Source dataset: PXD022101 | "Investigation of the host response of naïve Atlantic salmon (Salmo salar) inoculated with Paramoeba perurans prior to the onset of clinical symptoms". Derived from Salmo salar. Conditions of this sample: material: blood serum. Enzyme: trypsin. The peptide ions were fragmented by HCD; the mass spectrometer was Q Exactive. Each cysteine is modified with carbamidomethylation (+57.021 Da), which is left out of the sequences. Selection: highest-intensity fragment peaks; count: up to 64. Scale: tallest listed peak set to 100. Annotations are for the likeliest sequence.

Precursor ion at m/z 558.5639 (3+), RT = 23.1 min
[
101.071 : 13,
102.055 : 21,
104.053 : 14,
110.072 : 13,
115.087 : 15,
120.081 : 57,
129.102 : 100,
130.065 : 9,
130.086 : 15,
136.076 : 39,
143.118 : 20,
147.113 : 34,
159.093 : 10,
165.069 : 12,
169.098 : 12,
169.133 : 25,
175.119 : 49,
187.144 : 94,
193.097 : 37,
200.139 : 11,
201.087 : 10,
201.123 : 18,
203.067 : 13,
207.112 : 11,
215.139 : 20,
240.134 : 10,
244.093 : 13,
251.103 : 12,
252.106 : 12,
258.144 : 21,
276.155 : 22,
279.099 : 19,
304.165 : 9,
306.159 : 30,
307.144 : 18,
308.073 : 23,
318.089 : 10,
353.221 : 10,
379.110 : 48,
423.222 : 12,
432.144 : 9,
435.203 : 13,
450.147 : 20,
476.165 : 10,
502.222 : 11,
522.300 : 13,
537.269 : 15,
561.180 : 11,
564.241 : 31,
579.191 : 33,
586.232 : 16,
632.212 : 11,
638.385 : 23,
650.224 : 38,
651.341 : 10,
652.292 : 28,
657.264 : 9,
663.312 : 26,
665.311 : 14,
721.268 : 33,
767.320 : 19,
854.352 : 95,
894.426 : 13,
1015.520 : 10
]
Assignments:
ion	m/z
y1 +K	147.113
y2 +E	276.155
y3 +F	423.222
y4 +N	537.269
y5 +D	652.292
y6 +D	767.320
y7 +S	854.352
b2 +M(ox)C	308.073
b3 +A	379.110
b4 +A	450.147
b5 +E	579.191
b6 +A	650.224
b7 +A	721.268
y1-H2O	129.102
y1-NH3	130.086
y2-H2O	258.144
b5-H2O	561.180
b6-CH4SO	586.232
b6-H2O	632.212
b7-CH4SO	657.264
Imm-E	102.055
Imm-M	104.053
Imm-F	120.081
Top hit: M(ox)CAAEAAVSDDNFEK [99%]
Elemental formula: C67H104N18O28S2
Theoretical neutral mass: 1672.6709 Da
Precursor mass error: -0.6 ppm
Share of listed intensity explained: 48%
Bond coverage: 13 of 14
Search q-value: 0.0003
Precursor neutral mass: 1672.670 Da
Residues the ladder does not order: M1-C2